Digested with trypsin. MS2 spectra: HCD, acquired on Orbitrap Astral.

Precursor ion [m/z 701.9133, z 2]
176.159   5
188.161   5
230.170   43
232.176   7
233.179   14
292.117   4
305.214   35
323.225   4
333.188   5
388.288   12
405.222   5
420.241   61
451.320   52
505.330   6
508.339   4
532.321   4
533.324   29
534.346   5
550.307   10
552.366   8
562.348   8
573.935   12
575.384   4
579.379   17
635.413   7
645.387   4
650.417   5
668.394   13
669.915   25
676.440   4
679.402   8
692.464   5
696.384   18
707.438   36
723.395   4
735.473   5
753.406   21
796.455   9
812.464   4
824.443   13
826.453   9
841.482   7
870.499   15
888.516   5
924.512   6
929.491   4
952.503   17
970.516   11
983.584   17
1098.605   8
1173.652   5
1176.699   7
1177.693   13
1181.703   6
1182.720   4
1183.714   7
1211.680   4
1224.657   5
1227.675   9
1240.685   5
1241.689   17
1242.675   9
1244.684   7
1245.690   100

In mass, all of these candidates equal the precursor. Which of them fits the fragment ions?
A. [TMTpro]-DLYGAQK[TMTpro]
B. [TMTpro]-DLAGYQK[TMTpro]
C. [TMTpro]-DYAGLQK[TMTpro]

The answer is A.

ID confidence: 0.99
Annotation:
y1	451.32
y2	579.38
y3	650.42
y4	707.44
y5	870.50
y6	983.58
b1	420.24
b2	533.32
b3	696.38
b4	753.41
b5	824.44
b6	952.50
y2-NH3	562.35
a2	505.33
a3	668.39
a5	796.46
a6	924.51
cleaved tag	305.21